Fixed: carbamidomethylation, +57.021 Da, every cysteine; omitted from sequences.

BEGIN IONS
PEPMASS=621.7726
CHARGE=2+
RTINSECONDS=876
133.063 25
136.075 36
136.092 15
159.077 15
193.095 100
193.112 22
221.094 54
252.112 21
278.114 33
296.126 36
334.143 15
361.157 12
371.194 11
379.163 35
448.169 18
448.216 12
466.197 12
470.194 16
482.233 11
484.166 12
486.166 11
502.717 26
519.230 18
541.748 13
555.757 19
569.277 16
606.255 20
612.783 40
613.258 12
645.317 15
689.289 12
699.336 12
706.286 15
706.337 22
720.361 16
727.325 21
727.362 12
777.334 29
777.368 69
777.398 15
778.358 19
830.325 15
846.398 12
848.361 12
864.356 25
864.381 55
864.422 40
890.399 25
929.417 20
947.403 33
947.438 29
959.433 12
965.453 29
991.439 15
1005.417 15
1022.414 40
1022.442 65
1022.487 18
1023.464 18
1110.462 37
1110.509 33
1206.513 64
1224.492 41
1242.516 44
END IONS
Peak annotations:
* 133.063 = y1
* 296.126 = y2
* 777.368 = y7
* 864.381 = y8
* 965.453 = y9
* 1022.442 = y10
* 221.094 = b2
* 278.114 = b3
* 379.163 = b4
* 466.197 = b5
* 848.361 = b9
* 947.438 = b10
* 1110.509 = b11
* 555.757 = b11++
* 689.289 = y6-NH3
* 1005.417 = y10-NH3
* 502.717 = y10-H2O++
* 361.157 = b4-H2O
* 519.230 = b6-H2O
* 606.255 = b7-H2O
* 929.417 = b10-H2O
* 193.095 = a2
* 612.783 = prec-H2O++
* 613.258 = prec-NH3++
* 159.077 = int GT
* 136.075 = immonium Y
Proposed peptide: GYGTSASSHVYN
ID confidence: confident, 99%
Runners-up: none found
Modifications: none
Chemical formula: C53H75N15O20
Calculated monoisotopic mass: 1241.5313 Da
Share of listed intensity explained: 51%
Backbone bonds with an ion: 7 of 11
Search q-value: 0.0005
Protein: LIM zinc-binding domain-containing protein (T265_14159, A0A074ZIW5)
Position in protein: 60-71
Organism: Opisthorchis viverrini
Precursor neutral mass: 1241.531 Da

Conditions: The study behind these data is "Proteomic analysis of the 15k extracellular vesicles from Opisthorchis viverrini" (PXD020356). The sample was prepared from Opisthorchis viverrini. Sample conditions: material: extracellular vesicles pelleting at 15,000 g (microvesicles); extract: EV cargo (luminal) proteins. The digest was prepared with trypsin. Measured on TripleTOF 6600.